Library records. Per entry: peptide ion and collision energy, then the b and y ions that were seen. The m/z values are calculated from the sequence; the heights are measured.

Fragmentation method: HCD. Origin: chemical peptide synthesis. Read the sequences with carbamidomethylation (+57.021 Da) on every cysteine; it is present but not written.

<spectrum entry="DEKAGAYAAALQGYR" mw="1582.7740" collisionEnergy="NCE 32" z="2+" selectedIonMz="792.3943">
<mz>175.119 245.077 338.182 373.172 395.204 444.209 501.230 523.262 572.267 636.346 670.359 707.383 734.881 778.421 806.368 849.458 877.405 948.442 1012.521 1061.526 1083.558 1140.580 1189.585 1211.617 1339.712</mz>
<height>54 55 20 81 71 319 72 82 112 87 367 182 107 314 40 480 29 19 664 7 233 999 7 865 27</height>
<ion>"y1" "b2" "y2" "b3" "y3" "b4" "b5" "y4" "b6" "y5" "y13++" "y6" "y14++" "y7" "b8" "y8" "b9" "b10" "y9" "b11" "y10" "y11" "b12" "y12" "y13"</ion>
</spectrum>

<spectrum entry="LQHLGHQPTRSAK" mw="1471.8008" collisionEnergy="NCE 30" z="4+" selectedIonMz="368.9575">
<mz>147.113 218.150 231.145 242.150 305.182 308.839 327.846 330.195 343.690 365.540 379.209 394.225 407.720 411.227 442.906 461.283 462.754 491.265 547.807 549.314 562.331 616.336 659.383 686.373 787.442 981.522</mz>
<height>85 10 7 67 24 46 22 319 29 26 101 13 12 112 62 25 82 137 149 11 120 12 999 26 124 7</height>
<ion>"y1" "y2" "y4++" "b2" "y3" "y8+++" "y9+++" "y6++" "b6++" "y10+++" "b3" "y7++" "b7++" "y11+++" "b12+++" "y4" "y8++" "y9++" "y10++" "b5" "y5" "y11++" "y6" "b6" "y7" "y9"</ion>
</spectrum>

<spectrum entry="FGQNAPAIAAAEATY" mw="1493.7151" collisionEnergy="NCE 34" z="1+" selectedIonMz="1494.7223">
<mz>182.081 205.097 333.156 447.199 518.236 554.246 615.289 625.283 686.326 696.320 799.410 809.404 870.447 941.484 977.494 1012.521 1141.564</mz>
<height>20 75 505 256 999 22 191 34 335 25 251 20 136 82 43 38 16</height>
<ion>"y1" "b2" "b3" "b4" "b5" "y5" "b6" "y6" "b7" "y7" "b8" "y8" "b9" "b10" "y10" "b11" "b12"</ion>
</spectrum>

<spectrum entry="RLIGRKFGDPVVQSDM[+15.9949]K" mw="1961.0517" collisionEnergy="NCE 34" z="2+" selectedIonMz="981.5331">
<mz>147.113 270.192 294.148 496.207 522.309 624.266 723.334 733.933 834.963 908.480 919.455 928.584 1043.611</mz>
<height>34 39 91 87 508 49 48 39 768 50 427 109 999</height>
<ion>"y1" "b2" "y2" "y4" "b9++" "y5" "y6" "b13++" "b15++" "b16++" "y8" "b8" "b9"</ion>
</spectrum>

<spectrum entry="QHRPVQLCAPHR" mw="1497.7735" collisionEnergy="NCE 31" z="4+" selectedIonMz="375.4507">
<mz>156.593 175.119 205.119 240.638 287.168 309.677 312.178 320.653 364.191 373.706 409.231 430.248 441.224 442.228 457.579 480.268 510.264 618.347 640.298 746.406 753.382 881.441</mz>
<height>21 528 206 14 199 90 319 26 22 44 999 155 10 23 15 231 10 50 165 22 67 20</height>
<ion>"y2++" "y1" "y3++" "y4++" "b7+++" "b5++" "y2" "y5++" "b9+++" "b6++" "y3" "b7++" "y7++" "b11+++" "y11+++" "y4" "b8++" "b5" "y5" "b6" "y6" "y7"</ion>
</spectrum>

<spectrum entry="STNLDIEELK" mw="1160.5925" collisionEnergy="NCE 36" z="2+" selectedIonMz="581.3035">
<mz>147.113 189.087 260.197 303.130 389.239 416.214 518.282 631.366 746.393 859.477 973.520</mz>
<height>368 400 516 174 279 18 420 593 999 439 542</height>
<ion>"y1" "b2" "y2" "b3" "y3" "b4" "y4" "y5" "y6" "y7" "y8"</ion>
</spectrum>

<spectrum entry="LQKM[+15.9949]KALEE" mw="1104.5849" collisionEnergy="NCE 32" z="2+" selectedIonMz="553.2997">
<mz>148.060 242.150 277.103 415.252 432.728 479.773 496.758 589.319 716.412 736.355 829.496 864.450 958.539</mz>
<height>333 859 125 156 382 389 182 307 226 401 200 999 132</height>
<ion>"y1" "b2" "y2" "b7++" "y7++" "b8++" "y8++" "y5" "b6" "y6" "b7" "y7" "b8"</ion>
</spectrum>

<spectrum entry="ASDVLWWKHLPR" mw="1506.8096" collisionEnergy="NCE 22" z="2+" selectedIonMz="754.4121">
<mz>175.119 272.172 373.172 385.256 486.256 511.788 522.315 568.330 617.864 650.410 672.335 675.378 836.489 858.414 986.509 1022.568 1135.652 1236.652</mz>
<height>138 567 268 364 309 114 999 168 587 296 367 130 669 296 180 547 327 424</height>
<ion>"y1" "y2" "b4" "y3" "b5" "y7++" "y4" "y8++" "y9++" "y5" "b6" "y10++" "y6" "b7" "b8" "y7" "y8" "b10"</ion>
</spectrum>

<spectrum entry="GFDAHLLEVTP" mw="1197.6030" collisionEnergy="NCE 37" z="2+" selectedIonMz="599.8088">
<mz>116.071 205.097 217.118 320.124 391.161 528.220 641.304 754.388 883.431 982.499 1083.547</mz>
<height>999 21 235 46 13 264 345 193 309 73 6</height>
<ion>"y1" "b2" "y2" "b3" "b4" "b5" "b6" "b7" "b8" "b9" "b10"</ion>
</spectrum>

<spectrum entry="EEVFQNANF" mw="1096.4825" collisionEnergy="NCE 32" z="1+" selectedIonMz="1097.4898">
<mz>166.086 259.092 280.129 358.161 505.229 633.288 818.368</mz>
<height>82 999 106 859 172 93 196</height>
<ion>"y1" "b2" "y2" "b3" "b4" "b5" "b7"</ion>
</spectrum>

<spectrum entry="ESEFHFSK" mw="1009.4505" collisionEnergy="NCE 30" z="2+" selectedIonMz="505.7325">
<mz>147.113 217.082 234.145 259.640 333.174 346.124 381.213 397.695 441.211 518.272 630.252 665.341 777.320 794.383 864.352 881.415</mz>
<height>402 170 660 69 271 63 999 128 416 981 144 792 79 480 174 336</height>
<ion>"y1" "b2" "y2" "y4++" "y5++" "b3" "y3" "y6++" "y7++" "y4" "b5" "y5" "b6" "y6" "b7" "y7"</ion>
</spectrum>

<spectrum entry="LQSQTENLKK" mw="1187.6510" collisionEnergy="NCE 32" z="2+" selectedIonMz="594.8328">
<mz>147.113 242.150 275.208 474.261 538.291 732.425 947.516</mz>
<height>131 307 115 102 168 146 999</height>
<ion>"y1" "b2" "y2" "y8++" "y9++" "y6" "y8"</ion>
</spectrum>